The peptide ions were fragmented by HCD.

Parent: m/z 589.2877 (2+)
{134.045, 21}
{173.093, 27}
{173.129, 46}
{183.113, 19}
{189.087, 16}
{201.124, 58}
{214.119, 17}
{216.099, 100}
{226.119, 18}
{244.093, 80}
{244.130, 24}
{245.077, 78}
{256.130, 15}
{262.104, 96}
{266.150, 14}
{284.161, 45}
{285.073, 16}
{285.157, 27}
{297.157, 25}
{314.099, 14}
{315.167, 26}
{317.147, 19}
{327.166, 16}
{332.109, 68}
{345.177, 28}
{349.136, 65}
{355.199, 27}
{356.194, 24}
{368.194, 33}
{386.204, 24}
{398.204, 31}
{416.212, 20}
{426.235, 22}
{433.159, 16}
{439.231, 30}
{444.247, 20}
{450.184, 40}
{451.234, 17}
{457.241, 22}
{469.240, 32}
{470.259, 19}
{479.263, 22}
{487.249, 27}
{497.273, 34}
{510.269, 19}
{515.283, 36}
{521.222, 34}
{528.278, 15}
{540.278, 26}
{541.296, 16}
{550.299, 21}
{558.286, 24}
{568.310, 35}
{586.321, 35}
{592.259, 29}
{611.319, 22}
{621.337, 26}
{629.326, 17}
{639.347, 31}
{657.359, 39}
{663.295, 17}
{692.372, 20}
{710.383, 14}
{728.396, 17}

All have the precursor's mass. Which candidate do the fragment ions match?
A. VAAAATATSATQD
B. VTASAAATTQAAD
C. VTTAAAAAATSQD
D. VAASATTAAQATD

Choice C, VTTAAAAAATSQD.

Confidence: high, 99%
Matched peaks: y1 = 134.045 | int TA = 173.093 | a2 = 173.129 | b2-H2O = 183.113 | int TS = 189.087 | b2 = 201.124 | int AAA = 214.119 | int SQ = 216.099 | int TAA-H2O = 226.119 | y2-H2O = 244.093 | int TAA = 244.130 | y2-NH3 = 245.077 | y2 = 262.104 | b3-H2O = 284.161 | int AAAA = 285.157 | int TAAA = 315.167 | int TSQ = 317.147 | y3-NH3 = 332.109 | int TTAA = 345.177 | y3 = 349.136 | b4-H2O = 355.199 | b5-H2O = 426.235 | y4-NH3 = 433.159 | b5 = 444.247 | y4 = 450.184 | b6-H2O = 497.273 | b6 = 515.283 | y5 = 521.222 | b7-H2O = 568.310 | b7 = 586.321 | y6 = 592.259 | b8-H2O = 639.347 | b8 = 657.359 | y7 = 663.295 | b9-H2O = 710.383 | b9 = 728.396